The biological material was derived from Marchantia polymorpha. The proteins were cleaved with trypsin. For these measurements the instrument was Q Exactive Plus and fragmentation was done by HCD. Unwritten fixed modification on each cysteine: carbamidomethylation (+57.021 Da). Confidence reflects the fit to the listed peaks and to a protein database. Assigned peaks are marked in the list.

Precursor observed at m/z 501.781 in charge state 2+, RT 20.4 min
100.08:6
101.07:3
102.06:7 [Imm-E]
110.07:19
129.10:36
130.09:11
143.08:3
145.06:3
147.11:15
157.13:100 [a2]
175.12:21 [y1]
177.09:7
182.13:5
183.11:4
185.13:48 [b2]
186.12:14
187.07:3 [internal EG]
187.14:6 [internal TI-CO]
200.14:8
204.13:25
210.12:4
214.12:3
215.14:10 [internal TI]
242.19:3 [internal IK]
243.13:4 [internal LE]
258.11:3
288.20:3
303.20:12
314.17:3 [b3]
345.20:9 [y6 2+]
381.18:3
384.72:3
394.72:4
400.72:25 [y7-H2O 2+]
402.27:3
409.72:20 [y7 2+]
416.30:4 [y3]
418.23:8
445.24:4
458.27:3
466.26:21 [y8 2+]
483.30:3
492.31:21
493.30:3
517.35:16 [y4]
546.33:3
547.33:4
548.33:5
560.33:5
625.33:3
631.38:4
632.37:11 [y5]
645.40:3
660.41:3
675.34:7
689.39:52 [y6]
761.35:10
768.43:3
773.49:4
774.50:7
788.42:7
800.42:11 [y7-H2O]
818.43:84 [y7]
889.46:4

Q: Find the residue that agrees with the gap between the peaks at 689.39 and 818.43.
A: It works out to 129.04, which fits glutamate (E) (residue mass 129.04).

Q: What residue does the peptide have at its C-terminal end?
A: Arginine, R.

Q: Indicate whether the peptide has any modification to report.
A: No, none.

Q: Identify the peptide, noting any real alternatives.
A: ALEGDTIKR, 0.99

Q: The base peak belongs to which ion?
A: m/z: 157.13 | Ion: a2 | Description: the first 2 residues (AL), charge 1+, minus CO

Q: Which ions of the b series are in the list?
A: b2 and b3.